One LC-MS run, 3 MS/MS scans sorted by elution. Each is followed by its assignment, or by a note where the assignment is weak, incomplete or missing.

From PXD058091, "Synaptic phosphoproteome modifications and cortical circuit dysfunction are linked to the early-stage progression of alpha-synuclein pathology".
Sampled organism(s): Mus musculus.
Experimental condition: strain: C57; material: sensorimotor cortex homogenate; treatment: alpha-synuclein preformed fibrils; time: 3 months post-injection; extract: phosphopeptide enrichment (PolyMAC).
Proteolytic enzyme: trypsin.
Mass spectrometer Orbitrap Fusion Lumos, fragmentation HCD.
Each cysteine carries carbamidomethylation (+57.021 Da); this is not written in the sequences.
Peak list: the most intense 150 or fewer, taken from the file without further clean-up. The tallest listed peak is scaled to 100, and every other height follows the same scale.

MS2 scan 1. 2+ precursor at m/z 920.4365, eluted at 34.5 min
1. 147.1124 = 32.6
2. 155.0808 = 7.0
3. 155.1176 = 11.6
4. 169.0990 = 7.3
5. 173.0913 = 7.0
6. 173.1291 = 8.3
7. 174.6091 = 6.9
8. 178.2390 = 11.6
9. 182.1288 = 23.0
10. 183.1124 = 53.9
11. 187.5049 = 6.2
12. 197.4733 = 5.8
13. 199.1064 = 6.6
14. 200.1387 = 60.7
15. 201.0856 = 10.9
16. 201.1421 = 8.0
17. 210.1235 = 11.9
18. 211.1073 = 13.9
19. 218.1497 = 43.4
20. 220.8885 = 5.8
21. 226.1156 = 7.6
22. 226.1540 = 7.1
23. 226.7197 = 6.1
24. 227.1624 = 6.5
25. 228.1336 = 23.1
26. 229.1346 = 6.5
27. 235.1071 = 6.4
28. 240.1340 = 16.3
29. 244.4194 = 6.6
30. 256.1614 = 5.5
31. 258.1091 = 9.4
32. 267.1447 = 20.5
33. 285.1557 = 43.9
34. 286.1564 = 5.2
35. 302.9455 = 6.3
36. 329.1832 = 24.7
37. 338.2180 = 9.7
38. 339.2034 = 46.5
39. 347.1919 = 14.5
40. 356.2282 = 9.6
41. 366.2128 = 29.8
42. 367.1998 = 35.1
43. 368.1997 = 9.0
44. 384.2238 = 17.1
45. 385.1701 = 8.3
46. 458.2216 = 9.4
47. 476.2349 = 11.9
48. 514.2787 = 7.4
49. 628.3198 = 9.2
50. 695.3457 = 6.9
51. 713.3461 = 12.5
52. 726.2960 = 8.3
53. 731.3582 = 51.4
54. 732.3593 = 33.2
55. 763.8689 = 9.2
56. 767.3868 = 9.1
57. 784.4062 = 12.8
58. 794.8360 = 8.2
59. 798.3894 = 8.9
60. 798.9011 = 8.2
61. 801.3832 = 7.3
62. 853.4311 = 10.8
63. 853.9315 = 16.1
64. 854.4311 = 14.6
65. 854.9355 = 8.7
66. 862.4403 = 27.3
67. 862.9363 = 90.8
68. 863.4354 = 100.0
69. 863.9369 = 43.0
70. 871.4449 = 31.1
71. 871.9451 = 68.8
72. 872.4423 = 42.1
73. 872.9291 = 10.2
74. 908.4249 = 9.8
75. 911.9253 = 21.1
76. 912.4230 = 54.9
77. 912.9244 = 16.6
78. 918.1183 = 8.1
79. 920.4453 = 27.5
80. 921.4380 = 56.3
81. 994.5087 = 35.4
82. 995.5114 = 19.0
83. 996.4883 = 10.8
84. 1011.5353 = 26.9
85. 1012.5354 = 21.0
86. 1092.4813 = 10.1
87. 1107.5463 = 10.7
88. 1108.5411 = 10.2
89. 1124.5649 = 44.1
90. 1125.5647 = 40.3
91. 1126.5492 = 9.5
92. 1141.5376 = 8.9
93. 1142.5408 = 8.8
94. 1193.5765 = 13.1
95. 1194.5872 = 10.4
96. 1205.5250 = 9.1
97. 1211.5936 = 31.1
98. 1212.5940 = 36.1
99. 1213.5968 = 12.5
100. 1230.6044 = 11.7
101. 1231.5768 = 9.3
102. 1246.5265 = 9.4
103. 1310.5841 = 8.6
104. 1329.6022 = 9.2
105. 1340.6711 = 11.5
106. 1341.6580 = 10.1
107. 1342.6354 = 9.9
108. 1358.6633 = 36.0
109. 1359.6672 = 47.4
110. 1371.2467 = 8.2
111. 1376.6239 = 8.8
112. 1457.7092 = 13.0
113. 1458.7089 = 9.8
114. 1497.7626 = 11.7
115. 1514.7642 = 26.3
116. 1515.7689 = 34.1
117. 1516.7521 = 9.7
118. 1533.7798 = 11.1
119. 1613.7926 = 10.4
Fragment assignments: 147.11 y(1) +K | 218.15 y(2) +A | 347.19 y(3) +E | 476.23 y(4) +E | 731.36 y(7) +PGT | 228.13 b(2) +QV | 285.16 b(3) +G | 384.22 b(4) +V | 329.18 y(3)-18 | 458.22 y(4)-18 | 713.35 y(7)-18 | 1124.56 y(11)-98 | 1205.53 y(11)-17 | 1211.59 y(12)-98 | 1358.66 y(13)-98 | 1514.76 y(15)-98 | 210.12 b(2)-18 | 211.11 b(2)-17 | 267.14 b(3)-18 | 366.21 b(4)-18 | 367.20 b(4)-17 | 1011.54 b(10)-98 | 1092.48 b(10)-17 | 798.39 b(16)-98(2+) | 200.14 a(2) | 356.23 a(4) | 871.44 precursor-98(2+) | 911.93 precursor-17(2+) | 155.08 int(PG) | 173.09 int(EA-28) | 201.09 int(EA) | 235.11 int(FS) | 385.17 int(PGTE) | 201.14 a(2)+i | 229.13 b(2)+i | 286.16 b(3)+i | 368.20 b(4)-17+i | 732.36 y(7)+i | 1012.54 b(10)-98+i | 1125.56 y(11)-98+i | 1212.59 y(12)-98+i | 1213.60 y(12)-98+2i | 1359.67 y(13)-98+i | 1515.77 y(15)-98+i
Putative IDs: {"QVGVFSPARS(ph)PGTEEAK": "98%"}
Modified residues: phosphorylation on S10 | Elemental formula: C76H123N22O29P | Monoisotopic mass: 1838.8564 Da | Precursor mass error: +1.1 ppm | Protein's organism: Mus musculus | Observed mass: 1838.858 Da

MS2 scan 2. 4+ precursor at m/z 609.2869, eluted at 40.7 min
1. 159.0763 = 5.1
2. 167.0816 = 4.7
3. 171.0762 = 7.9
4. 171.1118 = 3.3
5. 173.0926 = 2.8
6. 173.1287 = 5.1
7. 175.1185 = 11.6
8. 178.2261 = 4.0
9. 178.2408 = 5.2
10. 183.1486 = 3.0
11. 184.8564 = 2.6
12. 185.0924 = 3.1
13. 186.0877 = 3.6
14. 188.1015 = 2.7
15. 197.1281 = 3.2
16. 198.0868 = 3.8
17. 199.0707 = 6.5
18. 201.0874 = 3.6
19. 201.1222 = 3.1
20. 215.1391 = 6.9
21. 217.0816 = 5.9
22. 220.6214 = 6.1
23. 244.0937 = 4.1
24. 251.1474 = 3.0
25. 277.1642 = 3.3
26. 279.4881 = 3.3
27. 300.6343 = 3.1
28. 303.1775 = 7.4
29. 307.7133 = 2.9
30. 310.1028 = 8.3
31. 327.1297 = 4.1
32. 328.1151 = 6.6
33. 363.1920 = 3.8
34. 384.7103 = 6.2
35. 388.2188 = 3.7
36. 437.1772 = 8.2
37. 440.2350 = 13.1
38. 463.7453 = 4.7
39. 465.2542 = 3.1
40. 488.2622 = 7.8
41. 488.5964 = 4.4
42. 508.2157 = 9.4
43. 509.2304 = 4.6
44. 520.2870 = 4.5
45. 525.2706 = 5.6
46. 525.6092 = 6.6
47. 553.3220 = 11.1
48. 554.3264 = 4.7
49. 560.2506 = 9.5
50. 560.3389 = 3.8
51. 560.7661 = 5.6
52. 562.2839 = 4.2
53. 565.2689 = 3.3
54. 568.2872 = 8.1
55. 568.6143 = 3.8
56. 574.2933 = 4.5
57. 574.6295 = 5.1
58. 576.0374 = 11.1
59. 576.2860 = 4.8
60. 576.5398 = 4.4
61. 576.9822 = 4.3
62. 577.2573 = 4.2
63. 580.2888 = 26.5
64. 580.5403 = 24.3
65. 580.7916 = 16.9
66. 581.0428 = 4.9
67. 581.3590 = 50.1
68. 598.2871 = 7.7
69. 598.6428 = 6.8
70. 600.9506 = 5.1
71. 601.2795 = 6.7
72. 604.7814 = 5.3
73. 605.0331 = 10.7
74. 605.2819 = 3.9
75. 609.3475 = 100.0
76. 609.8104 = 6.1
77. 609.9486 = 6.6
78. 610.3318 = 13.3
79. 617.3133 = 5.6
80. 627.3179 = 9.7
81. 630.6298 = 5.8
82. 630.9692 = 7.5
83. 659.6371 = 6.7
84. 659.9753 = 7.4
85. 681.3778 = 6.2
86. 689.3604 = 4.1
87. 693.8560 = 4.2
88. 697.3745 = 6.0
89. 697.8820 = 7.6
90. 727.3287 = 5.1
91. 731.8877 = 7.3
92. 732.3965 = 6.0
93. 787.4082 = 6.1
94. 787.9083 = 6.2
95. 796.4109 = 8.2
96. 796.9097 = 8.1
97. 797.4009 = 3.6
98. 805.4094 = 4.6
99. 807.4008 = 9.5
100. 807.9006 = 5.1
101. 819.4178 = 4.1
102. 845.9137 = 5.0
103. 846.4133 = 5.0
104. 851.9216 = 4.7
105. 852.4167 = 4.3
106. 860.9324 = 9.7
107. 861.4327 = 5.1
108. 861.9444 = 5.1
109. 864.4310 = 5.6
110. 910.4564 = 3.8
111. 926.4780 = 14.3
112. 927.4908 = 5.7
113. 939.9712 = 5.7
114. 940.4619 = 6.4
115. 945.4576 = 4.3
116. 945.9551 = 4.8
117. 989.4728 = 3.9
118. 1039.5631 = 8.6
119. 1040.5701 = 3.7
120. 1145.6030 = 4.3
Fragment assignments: 175.12 y(1) +R | 303.18 y(2) +Q | 440.24 y(3) +H | 220.62 y(3)(2+) | 553.32 y(4) +L | 277.16 y(4)(2+) | 681.38 y(5) +Q | 384.71 y(6)(2+) +S | 926.48 y(8) +GT | 463.75 y(8)(2+) | 1039.56 y(9) +L | 520.29 y(9)(2+) | 697.37 y(12)(2+) +PEK | 465.25 y(12)(3+) | 630.63 y(16)(3+) | 659.64 y(17)(3+) +S | 731.89 y(13)-98(2+) | 796.41 y(14)-98(2+) | 860.93 y(15)-98(2+) | 939.97 y(17)-98(2+) | 198.09 b(2)-18 | 199.07 b(2)-17 | 327.13 b(3)-18 | 328.12 b(3)-17 | 598.29 b(6)-18 | 727.33 b(7)-18 | 188.10 a(2) | 604.78 precursor-18(4+) | 605.03 precursor-17(4+) | 554.33 y(4)+i | 605.28 precursor-17(4+)+i | 630.97 y(16)(3+)+i | 659.98 y(17)(3+)+i | 697.88 y(12)(2+)+i | 796.91 y(14)-98(2+)+i | 861.43 y(15)-98(2+)+i | 1040.57 y(9)+i
Putative IDs: {"QSELSAEES(ph)PEKLGTSQLHQR": "99%"}
Modified residues: phosphorylation on S9 | Elemental formula: C97H161N30O41P | Monoisotopic mass: 2433.1173 Da | Precursor mass error: +0.5 ppm | Protein's organism: Mus musculus | Observed mass: 2433.118 Da

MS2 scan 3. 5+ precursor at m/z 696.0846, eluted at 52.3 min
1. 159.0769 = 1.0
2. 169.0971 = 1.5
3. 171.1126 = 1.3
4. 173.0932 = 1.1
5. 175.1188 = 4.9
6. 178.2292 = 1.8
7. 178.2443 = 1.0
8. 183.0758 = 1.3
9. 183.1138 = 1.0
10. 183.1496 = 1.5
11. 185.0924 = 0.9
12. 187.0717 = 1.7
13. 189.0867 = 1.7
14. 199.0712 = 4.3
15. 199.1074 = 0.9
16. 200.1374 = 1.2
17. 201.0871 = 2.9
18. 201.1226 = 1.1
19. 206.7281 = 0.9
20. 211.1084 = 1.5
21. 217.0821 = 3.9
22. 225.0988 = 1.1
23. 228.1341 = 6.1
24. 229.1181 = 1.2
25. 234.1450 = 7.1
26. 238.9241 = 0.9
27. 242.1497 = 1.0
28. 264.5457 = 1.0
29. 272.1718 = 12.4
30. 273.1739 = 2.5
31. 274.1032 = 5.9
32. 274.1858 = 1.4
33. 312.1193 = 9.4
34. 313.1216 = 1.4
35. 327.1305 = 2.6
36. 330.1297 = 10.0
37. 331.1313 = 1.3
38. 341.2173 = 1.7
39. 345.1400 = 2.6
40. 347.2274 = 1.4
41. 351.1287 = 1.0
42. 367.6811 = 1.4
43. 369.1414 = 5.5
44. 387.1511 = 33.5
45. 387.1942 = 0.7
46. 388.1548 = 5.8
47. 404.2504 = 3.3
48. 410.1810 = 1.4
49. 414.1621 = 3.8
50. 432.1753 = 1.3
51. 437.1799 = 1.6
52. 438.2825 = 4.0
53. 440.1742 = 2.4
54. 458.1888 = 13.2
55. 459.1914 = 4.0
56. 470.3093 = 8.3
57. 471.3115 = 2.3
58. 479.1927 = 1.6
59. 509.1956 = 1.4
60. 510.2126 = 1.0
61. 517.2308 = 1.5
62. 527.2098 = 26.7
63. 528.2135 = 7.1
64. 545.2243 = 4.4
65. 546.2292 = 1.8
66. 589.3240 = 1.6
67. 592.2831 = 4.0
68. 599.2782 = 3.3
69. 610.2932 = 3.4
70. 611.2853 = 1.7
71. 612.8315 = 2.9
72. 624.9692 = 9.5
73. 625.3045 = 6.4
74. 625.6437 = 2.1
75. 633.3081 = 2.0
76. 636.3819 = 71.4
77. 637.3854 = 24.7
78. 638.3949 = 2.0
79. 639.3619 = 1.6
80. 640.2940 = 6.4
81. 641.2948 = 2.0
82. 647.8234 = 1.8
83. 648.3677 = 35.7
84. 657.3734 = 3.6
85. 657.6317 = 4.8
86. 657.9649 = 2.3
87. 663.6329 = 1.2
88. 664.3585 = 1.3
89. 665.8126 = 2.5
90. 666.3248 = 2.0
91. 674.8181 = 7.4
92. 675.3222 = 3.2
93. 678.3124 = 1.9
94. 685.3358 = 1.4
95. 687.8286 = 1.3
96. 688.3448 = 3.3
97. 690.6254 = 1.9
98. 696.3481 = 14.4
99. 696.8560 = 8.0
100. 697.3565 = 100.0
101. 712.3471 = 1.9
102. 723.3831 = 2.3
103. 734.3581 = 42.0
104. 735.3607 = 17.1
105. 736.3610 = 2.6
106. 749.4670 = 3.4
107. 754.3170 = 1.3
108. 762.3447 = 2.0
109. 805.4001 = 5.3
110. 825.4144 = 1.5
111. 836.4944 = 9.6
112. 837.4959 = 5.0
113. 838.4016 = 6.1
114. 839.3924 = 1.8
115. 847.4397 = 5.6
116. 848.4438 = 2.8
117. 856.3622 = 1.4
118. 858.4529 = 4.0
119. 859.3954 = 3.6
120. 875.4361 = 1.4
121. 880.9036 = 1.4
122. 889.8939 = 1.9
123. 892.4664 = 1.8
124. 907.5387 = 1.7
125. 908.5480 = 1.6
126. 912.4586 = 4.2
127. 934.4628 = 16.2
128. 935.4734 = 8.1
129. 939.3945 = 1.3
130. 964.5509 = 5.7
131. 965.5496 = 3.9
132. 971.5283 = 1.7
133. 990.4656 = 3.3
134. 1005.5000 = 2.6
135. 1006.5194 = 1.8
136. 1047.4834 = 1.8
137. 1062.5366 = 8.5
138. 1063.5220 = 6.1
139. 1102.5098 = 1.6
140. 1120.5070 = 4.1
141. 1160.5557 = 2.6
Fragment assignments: 175.12 y(1) +R | 272.17 y(2) +P | 387.19 y(3) +D | 228.13 b(2) +VQ | 341.22 b(3) +I | 640.29 b(11)(2+) | 734.36 y(6)-18 | 367.68 y(6)-18(2+) | 211.11 b(2)-17 | 200.14 a(2) | 273.17 y(2)+i | 735.36 y(6)-18+i | 736.36 y(6)-18+2i
Putative IDs: {"VQIPVS(ph)HPDPEPVS(ph)DNEDDSYDEEVHDPR": "20%", "VQIPVS(ph)HPDPEPVSDNEDDS(ph)YDEEVHDPR": "20%", "VQIPVS(ph)HPDPEPVSDNEDDSY(ph)DEEVHDPR": "10%", "something else": "50%"}
Observed mass: 3475.387 Da